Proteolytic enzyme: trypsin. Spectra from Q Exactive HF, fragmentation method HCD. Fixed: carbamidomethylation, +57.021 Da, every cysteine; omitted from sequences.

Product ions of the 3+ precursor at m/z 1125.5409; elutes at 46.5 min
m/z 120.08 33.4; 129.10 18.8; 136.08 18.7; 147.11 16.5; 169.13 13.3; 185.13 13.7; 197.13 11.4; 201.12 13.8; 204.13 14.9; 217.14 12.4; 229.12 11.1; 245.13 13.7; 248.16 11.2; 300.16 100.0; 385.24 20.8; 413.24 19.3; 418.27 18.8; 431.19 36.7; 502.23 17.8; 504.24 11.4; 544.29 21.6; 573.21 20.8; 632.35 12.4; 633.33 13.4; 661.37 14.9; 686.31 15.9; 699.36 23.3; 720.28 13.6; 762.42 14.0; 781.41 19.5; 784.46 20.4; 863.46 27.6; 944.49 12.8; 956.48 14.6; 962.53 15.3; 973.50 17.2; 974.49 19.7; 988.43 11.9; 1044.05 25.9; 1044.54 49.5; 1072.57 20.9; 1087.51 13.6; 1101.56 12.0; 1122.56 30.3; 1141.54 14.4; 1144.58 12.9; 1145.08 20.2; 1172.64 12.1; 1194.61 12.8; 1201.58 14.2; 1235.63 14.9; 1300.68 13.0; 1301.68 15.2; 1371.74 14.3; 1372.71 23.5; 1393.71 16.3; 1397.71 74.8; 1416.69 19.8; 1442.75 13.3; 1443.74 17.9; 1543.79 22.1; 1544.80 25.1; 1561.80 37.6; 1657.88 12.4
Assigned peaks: 147.11: y1 +K; 248.16: y2 +T; 418.27: y4 +GL; 661.37: y6 +GW; 762.42: y7 +T; 863.46: y8 +T; 962.53: y9 +V; 1122.56: y10 +C; 1235.63: y11 +L; 1393.71: y13 +GT; 1561.80: y15 +PA; 781.41: y15^2+; 129.10: y1-H2O; 201.12: y4-NH3^2+; 1543.79: y15-H2O; 431.19: int DFPA; 573.21: int PSASDD; 120.08: imm(F); 1544.80: y15-H2O M+1
Assignment: FSETVSAVCLPSASDDFPAGTLCVTTGWGLTK
Estimated probability: 90%
Molecular formula: C148H228N36O50S2
Calculated mass: 3373.5846 Da
Share of listed intensity explained: 31%
Bonds covered: 11 of 31
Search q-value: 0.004
Precursor neutral mass: 3373.601 Da
Order not shown by the fragments: F1-F17, P18-A19, G20-T21, G27-W28, G29-L30